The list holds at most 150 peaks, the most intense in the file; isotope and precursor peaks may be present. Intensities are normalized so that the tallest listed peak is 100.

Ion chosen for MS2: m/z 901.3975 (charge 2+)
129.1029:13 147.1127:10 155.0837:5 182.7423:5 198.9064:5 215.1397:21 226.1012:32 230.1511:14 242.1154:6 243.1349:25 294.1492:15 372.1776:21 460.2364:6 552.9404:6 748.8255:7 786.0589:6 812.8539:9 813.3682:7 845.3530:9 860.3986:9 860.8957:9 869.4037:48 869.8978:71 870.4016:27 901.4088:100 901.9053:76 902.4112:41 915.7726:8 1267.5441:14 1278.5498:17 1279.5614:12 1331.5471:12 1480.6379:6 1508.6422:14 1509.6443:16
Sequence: IEEVDEERYDTEM(+15.99)K
ID confidence: 0.90
Mods: oxidation on M13 | Calculated mass: 1800.7724 Da | Share of listed intensity explained: 29% | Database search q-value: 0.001 | Organism: Pogona vitticeps | Precursor neutral mass: 1800.780 Da | Residues the ladder does not order: I1-E2, D5-D10, T11-E12
Peak labels: 243.1349 = b2, 372.1776 = b3, 215.1397 = a2, 1278.5498 = b10, 1509.6443 = b12 iso1, 294.1492 = y2, 230.1511 = y2-64, 1508.6422 = b12, 1267.5441 = y10-64, 129.1029 = y1-18, 1331.5471 = y10, 1279.5614 = b10 iso1, 147.1127 = y1

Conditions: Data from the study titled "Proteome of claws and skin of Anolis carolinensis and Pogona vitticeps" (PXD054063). Species listed for the study: Anolis carolinensis and Pogona vitticeps. The proteins were cleaved with trypsin. Note that the data were acquired on Orbitrap Exploris 480 with HCD fragmentation.